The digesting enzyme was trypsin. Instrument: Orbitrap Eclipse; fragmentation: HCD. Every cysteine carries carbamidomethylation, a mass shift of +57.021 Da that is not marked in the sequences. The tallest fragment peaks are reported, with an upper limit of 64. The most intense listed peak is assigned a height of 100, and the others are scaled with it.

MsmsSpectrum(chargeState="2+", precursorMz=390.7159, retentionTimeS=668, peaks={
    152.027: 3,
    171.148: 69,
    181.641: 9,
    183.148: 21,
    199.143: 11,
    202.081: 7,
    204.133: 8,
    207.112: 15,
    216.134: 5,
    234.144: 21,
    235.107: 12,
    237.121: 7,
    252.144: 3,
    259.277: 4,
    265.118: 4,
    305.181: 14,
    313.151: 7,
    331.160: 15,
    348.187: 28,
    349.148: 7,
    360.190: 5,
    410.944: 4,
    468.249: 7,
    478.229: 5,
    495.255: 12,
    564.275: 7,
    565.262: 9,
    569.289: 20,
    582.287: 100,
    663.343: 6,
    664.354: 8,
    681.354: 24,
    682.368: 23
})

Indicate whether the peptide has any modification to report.
No, none to report.

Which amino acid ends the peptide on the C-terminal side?
K (lysine).

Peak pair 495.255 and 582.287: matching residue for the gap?
The distance between the peaks is 87.032, which fits the residue mass of serine (S), 87.032.

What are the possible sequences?
VVSFNSK (very high)

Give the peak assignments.
a2 171.148, b2 199.143, NS internal 202.081, SF-CO internal 207.112, y2-H2O 216.134, y2 234.144, SF internal 235.107, y3-NH3 331.160, y3 348.187, SFN internal 349.148, y4-NH3 478.229, y4 495.255, y5-H2O 564.275, y5-NH3 565.262, y5 582.287, y6-H2O 663.343, y6 681.354

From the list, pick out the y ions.
y2, y3, y4, y5 and y6.

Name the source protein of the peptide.
Seventh homolog of septin 1 (SHS1, Q07657), residues 76 to 82.